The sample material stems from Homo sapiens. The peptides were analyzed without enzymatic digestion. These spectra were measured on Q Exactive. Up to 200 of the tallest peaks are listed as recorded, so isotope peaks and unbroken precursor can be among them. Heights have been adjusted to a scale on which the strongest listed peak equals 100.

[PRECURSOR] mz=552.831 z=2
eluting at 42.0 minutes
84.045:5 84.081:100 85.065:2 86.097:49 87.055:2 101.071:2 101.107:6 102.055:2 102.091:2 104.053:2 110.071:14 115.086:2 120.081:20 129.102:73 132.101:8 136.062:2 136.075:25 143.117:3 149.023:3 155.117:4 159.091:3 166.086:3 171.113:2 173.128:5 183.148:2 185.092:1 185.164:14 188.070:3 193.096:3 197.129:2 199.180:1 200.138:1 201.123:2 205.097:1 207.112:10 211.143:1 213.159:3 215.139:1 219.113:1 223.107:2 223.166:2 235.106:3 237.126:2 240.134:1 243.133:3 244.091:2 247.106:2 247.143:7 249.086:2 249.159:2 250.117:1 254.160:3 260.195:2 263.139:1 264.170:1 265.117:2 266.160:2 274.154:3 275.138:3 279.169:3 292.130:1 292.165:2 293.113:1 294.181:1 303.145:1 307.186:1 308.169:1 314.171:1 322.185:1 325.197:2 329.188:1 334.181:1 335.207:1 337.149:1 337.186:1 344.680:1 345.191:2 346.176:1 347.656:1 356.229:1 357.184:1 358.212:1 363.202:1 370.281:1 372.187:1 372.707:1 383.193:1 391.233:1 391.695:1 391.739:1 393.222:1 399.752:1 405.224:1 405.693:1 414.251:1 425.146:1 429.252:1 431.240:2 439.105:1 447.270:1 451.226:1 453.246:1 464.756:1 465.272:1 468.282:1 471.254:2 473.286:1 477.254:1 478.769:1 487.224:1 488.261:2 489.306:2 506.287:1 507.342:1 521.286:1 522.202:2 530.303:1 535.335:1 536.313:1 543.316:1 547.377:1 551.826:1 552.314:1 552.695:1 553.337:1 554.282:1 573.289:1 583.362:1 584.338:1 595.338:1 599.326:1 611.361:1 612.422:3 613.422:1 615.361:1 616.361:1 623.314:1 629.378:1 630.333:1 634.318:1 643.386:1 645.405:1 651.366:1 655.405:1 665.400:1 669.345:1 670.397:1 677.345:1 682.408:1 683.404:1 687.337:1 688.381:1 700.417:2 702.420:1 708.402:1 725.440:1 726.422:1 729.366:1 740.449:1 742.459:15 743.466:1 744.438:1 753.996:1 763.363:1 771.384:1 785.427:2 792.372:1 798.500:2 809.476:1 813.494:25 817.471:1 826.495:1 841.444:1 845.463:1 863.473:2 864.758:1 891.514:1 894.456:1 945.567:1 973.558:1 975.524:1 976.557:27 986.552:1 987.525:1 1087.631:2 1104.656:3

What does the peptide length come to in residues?
The peptide is 9 residues long.

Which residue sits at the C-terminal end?
Residue: leucine or isoleucine (L/I).

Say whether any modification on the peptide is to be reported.
None.

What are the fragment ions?
132.101 → y1 +I
279.169 → y2 +F
489.306 → y4 +PI
645.405 → y5 +R
742.459 → y6 +P
813.494 → y7 +A
976.557 → y8 +Y
292.165 → b2 +KY
363.202 → b3 +A
826.495 → b7
973.558 → b8 +F
274.154 → b2-H2O
275.138 → b2-NH3
345.191 → b3-H2O
346.176 → b3-NH3
599.326 → b5-NH3
478.769 → b8-NH3²⁺
101.107 → a1
264.170 → a2
335.207 → a3
798.500 → a7
945.567 → a8
1104.656 → p
325.197 → int APR
358.212 → int PIF
488.261 → int YAPR
611.361 → int PRPIF
84.081 → imm K-NH3
86.097 → imm L/I
120.081 → imm F
136.075 → imm Y
743.466 → y6 iso1

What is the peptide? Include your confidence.
KYAPRPIFI (prob. 99%)

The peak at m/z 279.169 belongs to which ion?
Ion: y2. m/z: 279.169. Corresponds to the last 2 residues (FI), charge 1+.

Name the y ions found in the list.
y1, y2, y4, y5, y6, y7 and y8.